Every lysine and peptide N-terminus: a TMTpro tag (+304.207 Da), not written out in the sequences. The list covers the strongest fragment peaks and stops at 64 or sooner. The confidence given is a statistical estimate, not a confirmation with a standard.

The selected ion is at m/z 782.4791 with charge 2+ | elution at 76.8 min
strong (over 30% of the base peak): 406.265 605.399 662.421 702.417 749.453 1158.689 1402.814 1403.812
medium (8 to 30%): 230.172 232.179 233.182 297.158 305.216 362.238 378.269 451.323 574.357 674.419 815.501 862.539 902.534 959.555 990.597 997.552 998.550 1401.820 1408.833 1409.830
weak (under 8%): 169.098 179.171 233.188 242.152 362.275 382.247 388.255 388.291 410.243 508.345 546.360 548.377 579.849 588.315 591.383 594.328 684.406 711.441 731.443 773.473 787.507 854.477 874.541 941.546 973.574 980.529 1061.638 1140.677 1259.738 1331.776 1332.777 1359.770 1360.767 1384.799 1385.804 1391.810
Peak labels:
- 451.323: y1
- 508.345: y2
- 605.399: y3
- 662.421: y4
- 749.453: y5
- 862.539: y6
- 990.597: y7
- 1061.638: y8
- 1158.689: y9
- 579.849: y9^2+
- 406.265: b1
- 574.357: b3
- 702.417: b4
- 815.501: b5
- 902.534: b6
- 959.555: b7
- 731.443: y5-H2O
- 973.574: y7-NH3
- 1140.677: y9-H2O
- 684.406: b4-H2O
- 941.546: b7-H2O
- 378.269: a1
- 546.360: a3
- 674.419: a4
- 787.507: a5
- 874.541: a6
- 773.473: p-H2O^2+
- 169.098: int(PA)
- 242.152: int(QL)
- 297.158: int(PAQ)
- 410.243: int(PAQL)
- 305.216: intact tag
Interpretation: TPAQLSGPGK
Conf.: near certain, 99%
Other possibilities: -
Mods: only the fixed ones
Theoretical neutral mass: 1562.9277 Da
Mass error: +10.2 ppm
Cleavages seen: 9 of 9
From protein: Protein piccolo (Pclo, Q9QYX7)
Position in protein: 374-383

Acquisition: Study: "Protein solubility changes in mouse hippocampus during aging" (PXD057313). Source organism: Mus musculus. Sample details: run type: fraction series; material: hippocampus; fraction: 6. Enzyme: trypsin. Measured on Orbitrap Exploris 480 (HCD).